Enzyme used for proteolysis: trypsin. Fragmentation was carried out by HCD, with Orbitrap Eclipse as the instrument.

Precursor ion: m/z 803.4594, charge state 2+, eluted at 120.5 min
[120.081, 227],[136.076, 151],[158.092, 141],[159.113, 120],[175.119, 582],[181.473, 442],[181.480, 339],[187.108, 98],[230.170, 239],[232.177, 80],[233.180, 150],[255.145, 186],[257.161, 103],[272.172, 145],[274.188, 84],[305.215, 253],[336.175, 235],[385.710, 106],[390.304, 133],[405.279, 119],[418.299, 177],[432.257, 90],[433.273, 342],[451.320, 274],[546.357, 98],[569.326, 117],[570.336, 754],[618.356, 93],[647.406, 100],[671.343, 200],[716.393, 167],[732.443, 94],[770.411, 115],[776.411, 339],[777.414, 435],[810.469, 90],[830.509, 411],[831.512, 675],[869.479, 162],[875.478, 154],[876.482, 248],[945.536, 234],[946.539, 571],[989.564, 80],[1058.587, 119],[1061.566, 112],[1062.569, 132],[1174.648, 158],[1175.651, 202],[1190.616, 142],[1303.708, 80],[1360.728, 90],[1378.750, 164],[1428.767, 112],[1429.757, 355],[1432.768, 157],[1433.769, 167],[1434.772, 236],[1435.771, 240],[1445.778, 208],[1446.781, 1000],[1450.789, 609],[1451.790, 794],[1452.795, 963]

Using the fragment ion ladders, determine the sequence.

The precursor appears at m/z 803.4594 with charge 2+; its neutral mass is 1604.904 Da.

We read the y series from the C-terminus, starting from water plus a proton (19.018):
y1 175.119: +156.101 = R
y2 274.188: +99.069 = V
y4 432.257: +158.069 = a gap that could be A + S, or G + T
y ion 618.356: +186.099 = a gap that could be W, or S + V
y ion 830.509: +212.153 = a gap that could be L/I + V
y ion 945.536: +115.027 = D
The gap from the last y ion to the whole peptide (MH+) is 660.38, which corresponds to a gap (residues unknown)

b series read N-terminus first; origin at a proton (1.007):
b1 433.273: +432.266 = Q with the terminal +304.21
b2 546.357: +113.084 = L/I
b4 776.411: +230.054 = maybe D + D
b5 875.478: +99.067 = V

Joining the ladders at b 546.357 and y 945.536: 115.03 = D
Joining the ladders at b 875.478 and y 618.356: 113.08 = L/I

Together the steps give [TMTpro]-QLDDVL[gap 186.099][gap 158.069]VR, with each open stretch written as its mass. Leu and Ile weigh the same, so both are written L.

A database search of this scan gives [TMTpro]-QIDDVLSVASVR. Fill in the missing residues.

SV accounts for the 186.099 gap (calc. 186.100).
AS accounts for the 158.069 gap (calc. 158.069).
Total: 1604.906 Da calculated, 1604.904 Da from the precursor.

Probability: 99%
Identified fragments:
- 175.119: y1
- 274.188: y2
- 432.257: y4
- 618.356: y6
- 830.509: y8
- 945.536: y9
- 433.273: b1
- 546.357: b2
- 776.411: b4
- 875.478: b5
- 158.092: y1-NH3
- 257.161: y2-NH3
- 405.279: a1
- 305.215: cleaved tag